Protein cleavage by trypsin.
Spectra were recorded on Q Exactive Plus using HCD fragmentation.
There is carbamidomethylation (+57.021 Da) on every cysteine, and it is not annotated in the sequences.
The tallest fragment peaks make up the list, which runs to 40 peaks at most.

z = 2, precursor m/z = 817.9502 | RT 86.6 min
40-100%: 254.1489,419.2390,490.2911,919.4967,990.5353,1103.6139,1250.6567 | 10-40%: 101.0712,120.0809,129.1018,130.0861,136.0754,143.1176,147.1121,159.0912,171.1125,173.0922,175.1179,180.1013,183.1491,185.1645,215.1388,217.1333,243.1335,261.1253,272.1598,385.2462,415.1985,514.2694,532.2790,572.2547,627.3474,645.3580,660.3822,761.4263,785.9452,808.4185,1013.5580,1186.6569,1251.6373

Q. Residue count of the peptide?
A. A total of 16 residues.

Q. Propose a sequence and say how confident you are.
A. ATVIM(+15.99)LATGTGIAPFR
Chance of being right: 99%
Close rivals: none in contention

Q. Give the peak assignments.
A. Imm-F = 120.0809, int(GI-CO) = 143.1176, int(GI) = 171.1125, b2 = 173.0922, y1 = 175.1179, b3-H2O = 254.1489, int(IM(+15.99)) = 261.1253, b3 = 272.1598, b4 = 385.2462, y3 = 419.2390, b5-H2O = 514.2694, b5 = 532.2790, b6-H2O = 627.3474, b6 = 645.3580, y6 = 660.3822, y7 = 761.4263, prec-CH4SO++ = 785.9452, y9 = 919.4967, y10 = 990.5353, y11 = 1103.6139, y12-CH4SO = 1186.6569, y12 = 1250.6567

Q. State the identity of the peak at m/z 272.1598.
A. The m/z 272.1598 peak is b3, meaning the first 3 residues (ATV), charge 1+.

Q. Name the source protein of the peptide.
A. Ferredoxin--NADP reductase, chloroplastic (AXG93_3612s1120, A0A176WBD1), residues 222 to 237.